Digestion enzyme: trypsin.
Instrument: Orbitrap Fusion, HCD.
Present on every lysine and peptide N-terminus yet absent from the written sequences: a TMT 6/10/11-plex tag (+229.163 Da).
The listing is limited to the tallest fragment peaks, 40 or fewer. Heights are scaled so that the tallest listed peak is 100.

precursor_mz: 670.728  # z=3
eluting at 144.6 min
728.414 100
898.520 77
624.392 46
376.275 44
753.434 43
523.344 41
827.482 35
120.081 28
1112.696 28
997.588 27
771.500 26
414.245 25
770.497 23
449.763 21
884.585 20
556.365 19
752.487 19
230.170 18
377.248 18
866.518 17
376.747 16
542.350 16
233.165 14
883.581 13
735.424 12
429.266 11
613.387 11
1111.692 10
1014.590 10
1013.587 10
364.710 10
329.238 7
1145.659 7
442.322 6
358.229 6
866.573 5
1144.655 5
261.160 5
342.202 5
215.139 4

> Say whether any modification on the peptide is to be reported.
The answer is no.

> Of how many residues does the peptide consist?
Residue count: 14.

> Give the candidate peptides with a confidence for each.
QALADVAVFIETFK [99%]

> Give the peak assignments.
376.275 (y1+), 523.344 (y2+), 624.392 (y3+), 753.434 (y4+), 866.518 (y5+), 1013.587 (y6+), 358.229 (b1+), 429.266 (b2+), 542.350 (b3+), 613.387 (b4+), 728.414 (b5+), 827.482 (b6+), 898.520 (b7+), 997.588 (b8+), 1144.655 (b9+), 735.424 (y4-H2O+), 233.165 (int(FI-CO)), 261.160 (int(FI)), 120.081 (imm(F)), 230.170 (whole tag), 1014.590 (y6+ iso1), 1145.659 (b9+ iso1)

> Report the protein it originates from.
FI22329p1 (CG18493-RA, S5M3N6), residues 155 to 168 (shared; other genes: 2).

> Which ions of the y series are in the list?
y1, y2, y3, y4, y5 and y6.